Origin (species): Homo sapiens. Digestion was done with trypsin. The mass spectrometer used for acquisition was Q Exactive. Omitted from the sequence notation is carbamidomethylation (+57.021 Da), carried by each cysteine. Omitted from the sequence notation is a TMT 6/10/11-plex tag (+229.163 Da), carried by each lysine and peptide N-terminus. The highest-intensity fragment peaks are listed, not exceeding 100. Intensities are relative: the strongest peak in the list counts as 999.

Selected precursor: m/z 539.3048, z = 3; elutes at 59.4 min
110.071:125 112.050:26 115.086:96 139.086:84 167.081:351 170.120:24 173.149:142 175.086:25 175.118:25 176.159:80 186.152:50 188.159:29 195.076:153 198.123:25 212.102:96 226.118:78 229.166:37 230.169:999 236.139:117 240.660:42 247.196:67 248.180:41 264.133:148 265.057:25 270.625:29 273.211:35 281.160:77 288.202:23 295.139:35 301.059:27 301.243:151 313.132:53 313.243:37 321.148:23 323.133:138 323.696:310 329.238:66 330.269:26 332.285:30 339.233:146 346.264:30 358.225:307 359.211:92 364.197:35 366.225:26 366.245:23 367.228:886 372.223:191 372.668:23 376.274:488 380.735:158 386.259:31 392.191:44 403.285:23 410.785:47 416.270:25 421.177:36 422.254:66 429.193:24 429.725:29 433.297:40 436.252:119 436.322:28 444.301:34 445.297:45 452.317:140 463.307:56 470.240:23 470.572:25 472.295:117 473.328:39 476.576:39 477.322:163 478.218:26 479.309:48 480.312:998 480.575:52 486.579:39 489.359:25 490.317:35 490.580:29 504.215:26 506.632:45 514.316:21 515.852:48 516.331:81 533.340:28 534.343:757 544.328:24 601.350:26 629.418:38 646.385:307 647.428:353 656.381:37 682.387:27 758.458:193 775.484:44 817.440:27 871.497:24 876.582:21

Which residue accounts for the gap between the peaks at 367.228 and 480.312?
The interval measures 113.084 and matches leucine or isoleucine (L/I), residue mass 113.084.

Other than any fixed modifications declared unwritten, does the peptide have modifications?
Yes. Modification list: phosphorylation on S4.

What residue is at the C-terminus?
K, that is, lysine.

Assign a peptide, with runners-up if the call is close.
- HLPS(+79.97)PQLGTK | confident

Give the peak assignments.
* 230.17 = cleaved tag
* 480.31 = b2
* 367.23 = b1
* 534.34 = y3
* 376.27 = y1
* 647.43 = y4
* 323.70 = b4-98^2
* 646.39 = b4-98
* 758.46 = y5-17
* 372.22 = b5-98^2
* 477.32 = y2
* 339.23 = a1
* 452.32 = a2
* 110.07 = imm. H
* 436.25 = b6-98^2
* 516.33 = y3-18
* 226.12 = int. PQ
* 775.48 = y5
* 240.66 = b2^2
* 629.42 = y4-18
* 198.12 = int. PQ-28
* 265.06 = int. PS(+79.97)
* 871.50 = b6-98

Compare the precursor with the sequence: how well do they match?
The mass error is +1.6 ppm, as the calculated m/z is 539.3040.

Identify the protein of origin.
Pleckstrin homology domain-containing family A member 4 (PLEKHA4, Q9H4M7), residues 572 to 581.